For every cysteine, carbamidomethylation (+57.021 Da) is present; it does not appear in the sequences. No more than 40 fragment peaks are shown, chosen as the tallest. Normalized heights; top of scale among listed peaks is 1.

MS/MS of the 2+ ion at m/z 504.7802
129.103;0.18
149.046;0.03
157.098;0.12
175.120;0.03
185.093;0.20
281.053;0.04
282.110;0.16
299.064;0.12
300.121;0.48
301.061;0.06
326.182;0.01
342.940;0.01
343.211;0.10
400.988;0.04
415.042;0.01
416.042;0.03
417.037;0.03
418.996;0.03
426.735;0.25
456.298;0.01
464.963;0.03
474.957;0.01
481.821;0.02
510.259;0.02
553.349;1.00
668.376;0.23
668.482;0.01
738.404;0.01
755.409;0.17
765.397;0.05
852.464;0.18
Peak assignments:
  175.120 y1
  343.211 y3
  456.298 y4
  553.349 y5
  668.376 y6
  755.409 y7
  852.464 y8
  426.735 y8(2+)
  157.098 b2
  326.182 y3-NH3
  129.103 a2
  185.093 internal PS
  282.110 internal PSD-H2O
  300.121 internal PSD
  510.259 internal PSDPL
Peptide candidates:
1. GVPSDPLPAR (high, 99%)
Mods: none
Chemical formula: C44H73N13O14
Precursor error: +5.8 ppm
Matched intensity: 86%
Protein: Sorting nexin-15 (SNX15, Q9NRS6)
Species: Homo sapiens
Order taken from the database: G1-V2, P8-A9

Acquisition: The biological source of the sample is Homo sapiens. MS/MS fragmentation: HCD.